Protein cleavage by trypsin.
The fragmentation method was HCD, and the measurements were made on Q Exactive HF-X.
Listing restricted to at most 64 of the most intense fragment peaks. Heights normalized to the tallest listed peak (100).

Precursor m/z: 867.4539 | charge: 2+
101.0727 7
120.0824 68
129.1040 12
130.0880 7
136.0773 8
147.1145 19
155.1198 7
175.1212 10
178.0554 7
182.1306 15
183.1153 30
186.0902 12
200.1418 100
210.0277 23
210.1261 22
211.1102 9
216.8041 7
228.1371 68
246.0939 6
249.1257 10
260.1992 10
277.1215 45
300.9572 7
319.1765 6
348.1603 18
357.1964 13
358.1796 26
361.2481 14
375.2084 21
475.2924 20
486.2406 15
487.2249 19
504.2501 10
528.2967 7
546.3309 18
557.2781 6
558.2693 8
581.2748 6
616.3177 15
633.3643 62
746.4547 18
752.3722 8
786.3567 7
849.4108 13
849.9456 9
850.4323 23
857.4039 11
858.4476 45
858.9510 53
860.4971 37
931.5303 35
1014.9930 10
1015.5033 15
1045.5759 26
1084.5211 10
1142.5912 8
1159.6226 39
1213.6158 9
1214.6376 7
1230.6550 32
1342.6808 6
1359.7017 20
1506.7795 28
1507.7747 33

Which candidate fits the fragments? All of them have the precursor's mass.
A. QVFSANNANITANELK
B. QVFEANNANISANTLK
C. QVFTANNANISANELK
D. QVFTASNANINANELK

Final answer: B, QVFEANNANISANTLK. The matched b and y ions number 6 for A, 17 for B, 6 for C and 6 for D.

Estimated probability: 99%
Assignments: 200.14 a2 | 120.08 immonium F | 228.14 b2 | 633.36 y6 | 858.95 precursor-NH3 2+ | 277.12 int FE | 858.45 precursor-H2O 2+ | 1159.62 y11 | 860.50 y8 | 931.53 y9 | 1507.77 y14 13C | 1230.66 y12 | 1506.78 y14 | 358.18 b3-NH3 | 1045.58 y10 | 210.13 b2-H2O | 375.21 b3 | 1359.70 y13 | 475.29 y4 | 487.22 b4-NH3 | 147.11 y1 | 348.16 int FEA | 546.33 y5 | 746.45 y7 | 486.24 b4-H2O | 361.25 y3 | 357.20 b3-H2O | 186.09 int AN | 129.10 y1-H2O | 260.20 y2 | 504.25 b4 | 1084.52 b10-NH3 | 249.13 int FE-CO | 211.11 b2-NH3 | 1213.62 y12-NH3 | 558.27 b5-NH3 | 1142.59 y11-NH3 | 786.36 b7-NH3 | 101.07 a1 | 130.09 y1-NH3 | 1342.68 y13-NH3 | 557.28 b5-H2O